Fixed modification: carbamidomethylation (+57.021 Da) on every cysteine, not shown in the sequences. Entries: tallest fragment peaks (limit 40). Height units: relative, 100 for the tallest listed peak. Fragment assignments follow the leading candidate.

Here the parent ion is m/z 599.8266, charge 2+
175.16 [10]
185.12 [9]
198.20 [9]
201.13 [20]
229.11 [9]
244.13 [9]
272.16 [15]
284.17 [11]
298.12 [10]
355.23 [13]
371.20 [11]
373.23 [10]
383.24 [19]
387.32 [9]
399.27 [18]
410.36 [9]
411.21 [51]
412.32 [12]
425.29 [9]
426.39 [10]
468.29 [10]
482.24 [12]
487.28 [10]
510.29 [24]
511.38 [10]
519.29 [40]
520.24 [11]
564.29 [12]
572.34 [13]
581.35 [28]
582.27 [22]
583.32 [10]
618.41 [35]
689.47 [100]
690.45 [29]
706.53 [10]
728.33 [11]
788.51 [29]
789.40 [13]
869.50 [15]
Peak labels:
y7	689.47
b3	411.21
y5	519.29
y6	618.41
y7 iso1	690.45
y8	788.51
b5	581.35
b4	510.29
a3	383.24
y8 iso1	789.40
b5-NH3	564.29
b3 iso1	412.32
a4	482.24
y5 iso1	520.24
b4 iso1	511.38
b2	298.12
Candidates, best first:
1. [Gln->pyro-Glu]-QWLVAVGDTVK, probability 0.99
Error: -0.6 ppm
Bonds covered: 5 of 10
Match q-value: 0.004
Measured neutral mass: 1197.639 Da

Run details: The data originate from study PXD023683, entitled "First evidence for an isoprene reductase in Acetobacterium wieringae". Pooled cell aggregates bead-beaten, 30 kDa filter washed, FASP with DTT/iodoacetamide and trypsin; nanoLC C18 30 min gradient, Orbitrap Fusion Lumos positive ESI data-dependent acquisition, label-free. Experimental condition: organism: enrichment culture (Acetobacterium wieringae and Comamonas sp.); material: cells; medium: H2/bicarbonate minimal medium; treatment: isoprene; time: 10 days. Peptides were produced with trypsin as the protease. Instrument = Orbitrap Fusion Lumos; fragmentation = HCD. Fragment tolerance: 0.5 m/z.